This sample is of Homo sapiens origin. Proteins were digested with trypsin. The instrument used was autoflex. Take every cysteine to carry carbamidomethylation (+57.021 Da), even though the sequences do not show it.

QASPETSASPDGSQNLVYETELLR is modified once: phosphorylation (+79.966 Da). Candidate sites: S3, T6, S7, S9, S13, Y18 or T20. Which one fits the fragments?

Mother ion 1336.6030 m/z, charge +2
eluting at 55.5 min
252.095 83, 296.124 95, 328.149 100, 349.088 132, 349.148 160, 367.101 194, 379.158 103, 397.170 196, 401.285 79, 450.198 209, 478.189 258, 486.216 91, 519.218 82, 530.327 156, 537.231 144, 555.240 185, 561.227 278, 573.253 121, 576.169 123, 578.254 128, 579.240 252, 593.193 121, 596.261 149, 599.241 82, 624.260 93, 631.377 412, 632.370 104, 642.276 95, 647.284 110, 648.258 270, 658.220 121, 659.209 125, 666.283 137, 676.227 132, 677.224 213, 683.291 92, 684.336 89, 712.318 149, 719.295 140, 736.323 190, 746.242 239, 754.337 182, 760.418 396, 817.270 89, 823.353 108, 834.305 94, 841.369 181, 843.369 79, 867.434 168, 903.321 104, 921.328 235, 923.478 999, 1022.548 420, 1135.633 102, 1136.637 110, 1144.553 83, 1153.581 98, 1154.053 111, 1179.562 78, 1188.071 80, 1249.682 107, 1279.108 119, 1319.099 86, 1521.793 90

S3 fits b3 at 367.101 and b5 at 593.193; the alternative, T6, fails to. ion(s): b3 at 367.101 and b5 at 593.193 | fits: S3 | does not fit: S7. The ions b3 at 367.101 and b5 at 593.193 fit S3 and not S9. Site: S3. Peptide: QAS(ph)PETSASPDGSQNLVYETELLR.

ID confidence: 98%
Peak annotations: y3 401.285, y4 530.327, y5 631.377, y6 760.418, y7 923.478, y8 1022.548, y9 1135.633, y10 1249.682, y13 1521.793, y15++ 867.434, b3 367.101, b5 593.193, y21-H2O++ 1144.553, y22-H3PO4++ 1188.071, b3-H2O 349.088, b5-NH3 576.169, b6-H3PO4 596.261, b6-H2O 676.227, b6-NH3 677.224, b7-H3PO4 683.291, b8-H3PO4 754.337, b8-H2O 834.305, b9-H3PO4 841.369, b9-H2O 921.328, internal PET 328.149, internal PETSA 486.216, internal PETSAS 573.253, internal PDGSQN 599.241, y9 iso1 1136.637